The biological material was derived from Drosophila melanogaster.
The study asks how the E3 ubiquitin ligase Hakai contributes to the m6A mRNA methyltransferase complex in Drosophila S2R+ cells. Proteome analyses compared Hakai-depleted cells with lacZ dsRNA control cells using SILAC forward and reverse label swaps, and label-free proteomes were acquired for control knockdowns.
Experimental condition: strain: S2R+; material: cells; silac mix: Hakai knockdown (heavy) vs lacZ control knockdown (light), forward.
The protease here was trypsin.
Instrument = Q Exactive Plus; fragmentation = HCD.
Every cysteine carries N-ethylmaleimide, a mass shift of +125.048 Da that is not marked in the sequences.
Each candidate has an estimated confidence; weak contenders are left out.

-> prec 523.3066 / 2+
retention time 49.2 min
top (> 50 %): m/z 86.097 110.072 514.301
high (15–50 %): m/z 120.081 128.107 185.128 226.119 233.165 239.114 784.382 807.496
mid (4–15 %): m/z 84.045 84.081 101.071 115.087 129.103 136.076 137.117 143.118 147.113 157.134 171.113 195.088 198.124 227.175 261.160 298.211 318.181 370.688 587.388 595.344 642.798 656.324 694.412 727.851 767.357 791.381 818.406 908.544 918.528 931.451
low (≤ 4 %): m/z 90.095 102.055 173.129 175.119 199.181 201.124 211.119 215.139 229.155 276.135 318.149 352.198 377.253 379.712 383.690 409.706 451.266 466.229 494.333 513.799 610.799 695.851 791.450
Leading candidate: HTIVPALER[Label:13C(6)15N(4)], near certain, 98%
Explained intensity: 48% | Backbone bonds with an ion: 5 of 8 | Organism: Drosophila melanogaster | Precursor neutral mass: 1044.599 Da | Stretches of unproven order: P5-E8
Peak labels: 185.128: y1 | 595.344: y5 | 694.412: y6 | 807.496: y7 | 908.544: y8 | 239.114: b2 | 352.198: b3 | 451.266: b4 | 211.119: a2 | 514.301: prec-H2O++ | 215.139: internal-TI | 84.045: E-H2O immonium | 86.097: L/I immonium | 102.055: E immonium | 110.072: H immonium